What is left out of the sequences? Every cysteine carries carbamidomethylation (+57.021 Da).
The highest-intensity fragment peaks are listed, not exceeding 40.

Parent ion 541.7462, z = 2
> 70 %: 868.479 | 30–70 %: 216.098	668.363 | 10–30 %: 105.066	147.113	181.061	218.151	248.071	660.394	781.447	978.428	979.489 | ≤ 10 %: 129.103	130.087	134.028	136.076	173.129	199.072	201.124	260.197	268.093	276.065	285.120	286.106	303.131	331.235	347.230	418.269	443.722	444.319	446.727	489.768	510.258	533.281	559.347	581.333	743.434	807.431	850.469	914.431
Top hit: N[Deamidated]CM[Oxidation]TDLLAK 99%
Molecular formula: C43H75N11O17S2
Cleavages seen: 7 of 8
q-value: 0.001
Taxon: Homo sapiens
Measured neutral mass: 1081.478 Da
Residues whose order the peaks leave open: N1-C2
Annotated peaks:
147.113 → y_1
218.151 → y_2
331.235 → y_3
444.319 → y_4
559.347 → y_5
660.394 → y_6
807.431 → y_7
276.065 → b_2
129.103 → y_1-H2O
130.087 → y_1-NH3
201.124 → y_2-NH3
743.434 → y_7-CH4SO
248.071 → a_2

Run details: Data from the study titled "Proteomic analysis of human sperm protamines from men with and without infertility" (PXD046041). Sampled organism(s): Homo sapiens. Experimental condition: material: sperm; extract: acid-extracted protamines, gel bands of protamine 1 and 2. Digested with trypsin. The mass spectrometer was Orbitrap Fusion Lumos.